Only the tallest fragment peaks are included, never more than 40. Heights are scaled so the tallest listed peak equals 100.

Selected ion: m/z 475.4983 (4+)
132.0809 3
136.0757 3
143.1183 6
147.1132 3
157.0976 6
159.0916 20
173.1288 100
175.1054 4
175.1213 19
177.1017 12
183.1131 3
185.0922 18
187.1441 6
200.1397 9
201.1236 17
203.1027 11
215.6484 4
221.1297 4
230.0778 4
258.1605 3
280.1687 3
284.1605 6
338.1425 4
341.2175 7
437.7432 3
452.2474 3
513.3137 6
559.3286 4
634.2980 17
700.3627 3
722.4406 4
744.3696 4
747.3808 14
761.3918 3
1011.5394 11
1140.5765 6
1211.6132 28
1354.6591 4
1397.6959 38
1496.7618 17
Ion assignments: 175.1213 y1, 215.6484 y3++, 559.3286 y4, 280.1687 y4++, 761.3918 y6, 437.7432 y7++, 1011.5394 y8, 1140.5765 y9, 1211.6132 y10, 1397.6959 y11, 1496.7618 y12, 201.1236 b2, 744.3696 y6-NH3, 183.1131 b2-H2O, 284.1605 b3-H2O, 173.1288 a2, 185.0922 TT-H2O internal, 203.1027 TT internal, 159.0916 immonium W
Assignment: SLTTVWAEHLSDEVRR
Assignment confidence: high, 99%
Formula: C82H131N25O27; Precursor error: -0.3 ppm; Share of listed intensity explained: 71%; Source protein: Large ribosomal subunit protein uL3 (BJF96_g443, A0A2J8CI74); Location: 101-116; Species: Verticillium dahliae; Observed mass: 1897.964 Da; Order not shown by the fragments: S1-L2, S11-D12, V14-R15

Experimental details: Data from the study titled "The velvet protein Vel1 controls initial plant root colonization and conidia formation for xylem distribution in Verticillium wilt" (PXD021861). Sample source (organism): Verticillium dahliae JR2. Sample details: strain: JR2; material: mycelium; medium: potato dextrose medium; time: 72 h growth; extract: GFP-Trap affinity pull-down. Protease for the digest: trypsin. Instrument: Q Exactive HF. Processing: isotope clusters collapsed and converted to charge 1; other peaks left as measured.